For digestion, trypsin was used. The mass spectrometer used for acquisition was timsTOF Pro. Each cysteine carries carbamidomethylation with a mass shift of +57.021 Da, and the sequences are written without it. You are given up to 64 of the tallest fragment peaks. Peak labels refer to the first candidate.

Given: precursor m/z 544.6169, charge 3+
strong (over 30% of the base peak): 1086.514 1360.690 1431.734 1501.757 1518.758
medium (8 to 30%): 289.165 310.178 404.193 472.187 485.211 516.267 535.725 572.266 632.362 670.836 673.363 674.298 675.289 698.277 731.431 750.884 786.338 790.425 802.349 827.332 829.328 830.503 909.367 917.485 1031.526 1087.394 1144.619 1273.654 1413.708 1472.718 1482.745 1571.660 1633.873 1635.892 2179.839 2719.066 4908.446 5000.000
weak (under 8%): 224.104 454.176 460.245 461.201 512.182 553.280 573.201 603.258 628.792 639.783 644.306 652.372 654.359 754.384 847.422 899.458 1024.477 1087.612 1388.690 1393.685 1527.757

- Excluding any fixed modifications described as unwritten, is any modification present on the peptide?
  No modification to report.

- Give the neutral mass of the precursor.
  A neutral mass of 1630.829 Da follows from (m/z − 1.00728) × 3.

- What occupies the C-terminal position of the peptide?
  K, that is, lysine.

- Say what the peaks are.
  m/z 310.18: y2 +YK
m/z 652.37: y5 +VDK
m/z 917.49: y7 +QH
m/z 1031.53: y8 +N
m/z 516.27: y8++
m/z 1144.62: y9 +L
m/z 1273.65: y10 +E
m/z 1360.69: y11 +S
m/z 1431.73: y12 +A
m/z 1518.76: y13 +S
m/z 1413.71: y12-H2O
m/z 750.88: y13-H2O++

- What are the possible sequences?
  1. ISASELNQHVDKYK | almost certain, 99%